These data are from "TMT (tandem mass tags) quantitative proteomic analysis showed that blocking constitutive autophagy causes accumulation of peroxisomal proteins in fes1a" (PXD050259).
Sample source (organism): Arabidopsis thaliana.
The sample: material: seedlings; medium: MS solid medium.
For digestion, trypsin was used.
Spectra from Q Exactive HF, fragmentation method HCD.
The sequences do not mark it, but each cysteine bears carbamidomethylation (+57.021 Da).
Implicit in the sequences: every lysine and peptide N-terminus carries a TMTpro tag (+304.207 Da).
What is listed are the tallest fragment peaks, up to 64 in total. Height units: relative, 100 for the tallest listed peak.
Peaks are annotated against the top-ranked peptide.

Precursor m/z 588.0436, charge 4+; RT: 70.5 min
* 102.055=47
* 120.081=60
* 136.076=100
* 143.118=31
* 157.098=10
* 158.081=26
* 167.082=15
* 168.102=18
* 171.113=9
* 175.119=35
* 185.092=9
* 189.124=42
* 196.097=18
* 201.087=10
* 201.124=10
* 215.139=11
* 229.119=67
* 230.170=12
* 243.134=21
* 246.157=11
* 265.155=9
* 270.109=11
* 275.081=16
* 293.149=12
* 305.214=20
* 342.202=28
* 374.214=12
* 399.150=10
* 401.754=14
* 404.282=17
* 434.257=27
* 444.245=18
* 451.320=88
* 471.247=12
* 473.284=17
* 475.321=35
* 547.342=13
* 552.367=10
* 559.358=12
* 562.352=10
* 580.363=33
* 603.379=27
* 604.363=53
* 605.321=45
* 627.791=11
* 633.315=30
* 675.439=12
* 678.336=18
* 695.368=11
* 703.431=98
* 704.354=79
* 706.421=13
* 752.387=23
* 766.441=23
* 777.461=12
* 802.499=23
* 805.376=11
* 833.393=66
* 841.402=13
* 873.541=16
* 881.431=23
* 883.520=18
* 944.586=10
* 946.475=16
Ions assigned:
imm. E 102.06
imm. F 120.08
tag ion 305.21
b1 434.26
y1 451.32
y2-H2O 562.35
y2 580.36
b3 605.32
b4 752.39
b5 881.43
Candidates:
* EGNFECNVLSDAEEK (good)
Theoretical neutral mass: 2348.1451 Da
Precursor neutral mass: 2348.145 Da
Stretches of unproven order: G2-N3, C6-E13